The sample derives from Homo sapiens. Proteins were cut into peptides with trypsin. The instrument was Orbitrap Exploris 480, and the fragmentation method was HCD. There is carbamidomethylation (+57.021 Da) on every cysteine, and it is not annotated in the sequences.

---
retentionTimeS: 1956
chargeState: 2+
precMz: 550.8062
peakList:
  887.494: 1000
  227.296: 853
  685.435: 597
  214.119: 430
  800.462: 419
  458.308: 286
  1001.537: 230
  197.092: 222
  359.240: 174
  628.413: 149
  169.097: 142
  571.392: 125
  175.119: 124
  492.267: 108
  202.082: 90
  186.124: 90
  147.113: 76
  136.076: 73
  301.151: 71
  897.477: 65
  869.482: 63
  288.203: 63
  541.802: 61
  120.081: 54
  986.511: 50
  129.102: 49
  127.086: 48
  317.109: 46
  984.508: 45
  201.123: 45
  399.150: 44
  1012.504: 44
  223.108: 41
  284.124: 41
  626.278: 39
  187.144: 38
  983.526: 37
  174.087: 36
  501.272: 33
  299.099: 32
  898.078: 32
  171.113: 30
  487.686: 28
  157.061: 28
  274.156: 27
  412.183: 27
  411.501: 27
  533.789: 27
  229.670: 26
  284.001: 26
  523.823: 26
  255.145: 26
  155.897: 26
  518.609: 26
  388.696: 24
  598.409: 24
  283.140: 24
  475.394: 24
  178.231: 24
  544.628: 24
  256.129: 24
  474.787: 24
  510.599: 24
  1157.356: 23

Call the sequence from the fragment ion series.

A precursor at m/z 550.8062 with charge 2+ means a neutral mass of 1099.598 Da.

y series (read from the C-terminus; start 19.018, water plus a proton):
y1 175.119: +156.101 = R
y2 288.203: +113.084 = L/I
y3 359.240: +71.037 = A
y4 458.308: +99.068 = V
y5 571.392: +113.084 = L/I
y6 628.413: +57.021 = G
y7 685.435: +57.022 = G
y8 800.462: +115.027 = D
y9 887.494: +87.032 = S
y10 1001.537: +114.043 = N
Difference between MH+ and the last y ion: 99.07 = V

b ladder as read from the N-terminus, with a proton (1.007) as the base:
b2 214.119: +213.112 = a gap consistent with G + R, or N + V
b3 301.151: +87.032 = S

Match: VNSDGGLVALR, calculated mass 1099.599 Da. The mass differences alone cannot distinguish L from I.

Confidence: 99%
Assigned peaks: y9 887.494; y7 685.435; b2 214.119; y8 800.462; y4 458.308; y10 1001.537; b2-NH3 197.092; y3 359.240; y6 628.413; y5 571.392; y1 175.119; y10-H2O++ 492.267; int. NS 202.082; a2 186.124; b3 301.151; y9-H2O 869.482; y2 288.203; precursor-H2O++ 541.802; int. NSD 317.109; y10-NH3 984.508; b4-NH3 399.150; b3-NH3 284.124; b7-NH3 626.278; y10-H2O 983.526; int. NS-CO 174.087; y10++ 501.272; int. NSD-H2O 299.099; int. GL 171.113; b3-H2O 283.140